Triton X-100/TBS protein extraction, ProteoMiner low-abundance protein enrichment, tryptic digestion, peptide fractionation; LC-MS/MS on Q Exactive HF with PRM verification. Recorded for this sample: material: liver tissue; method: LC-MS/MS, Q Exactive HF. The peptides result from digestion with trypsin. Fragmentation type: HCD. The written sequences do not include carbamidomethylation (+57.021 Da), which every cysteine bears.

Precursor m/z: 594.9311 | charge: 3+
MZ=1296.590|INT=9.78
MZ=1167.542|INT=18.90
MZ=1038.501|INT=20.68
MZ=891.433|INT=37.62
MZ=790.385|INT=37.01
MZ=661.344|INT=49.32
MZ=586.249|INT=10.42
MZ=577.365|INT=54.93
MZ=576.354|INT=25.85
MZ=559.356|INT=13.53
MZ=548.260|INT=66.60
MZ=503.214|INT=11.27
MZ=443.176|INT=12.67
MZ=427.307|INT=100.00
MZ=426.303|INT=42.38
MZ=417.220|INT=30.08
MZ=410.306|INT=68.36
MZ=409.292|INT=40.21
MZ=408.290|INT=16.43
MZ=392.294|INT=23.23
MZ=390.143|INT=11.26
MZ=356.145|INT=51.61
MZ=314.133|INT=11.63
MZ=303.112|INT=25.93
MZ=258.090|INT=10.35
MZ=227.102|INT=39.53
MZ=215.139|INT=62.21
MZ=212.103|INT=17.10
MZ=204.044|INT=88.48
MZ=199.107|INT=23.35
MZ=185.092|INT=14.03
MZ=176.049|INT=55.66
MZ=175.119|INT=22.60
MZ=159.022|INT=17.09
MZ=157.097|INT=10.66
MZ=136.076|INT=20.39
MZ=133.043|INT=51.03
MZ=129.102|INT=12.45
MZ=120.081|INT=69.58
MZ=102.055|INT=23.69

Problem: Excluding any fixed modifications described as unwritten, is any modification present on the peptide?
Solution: Yes. What should be reported: carbamylation on the N-terminus.

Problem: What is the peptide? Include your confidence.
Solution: [Carbamyl]-CVSPEEFTEIMNQR (0.99)

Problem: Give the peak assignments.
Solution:
- imm. E, 102.06
- imm. F, 120.08
- imm. C(cam), 133.04
- int SP-CO, 157.10
- y1, 175.12
- a1, 176.05
- int SP, 185.09
- int PE-CO, 199.11
- b1, 204.04
- int PE, 227.10
- b2, 303.11
- int SPE, 314.13
- int PEE, 356.15
- b3, 390.14
- y3, 417.22
- int SPEE, 443.18
- int PEEF, 503.21
- y4, 548.26
- y5, 661.34
- y6, 790.39
- y7, 891.43
- y8, 1038.50
- y9, 1167.54
- y10, 1296.59

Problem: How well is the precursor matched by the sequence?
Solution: Computed m/z 594.9310, giving +0.1 ppm error.

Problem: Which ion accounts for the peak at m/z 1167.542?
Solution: The peak at m/z 1167.542 comes from y9, that is, the last 9 residues (EFTEIMNQR), charge 1+.

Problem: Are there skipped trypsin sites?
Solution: None were missed.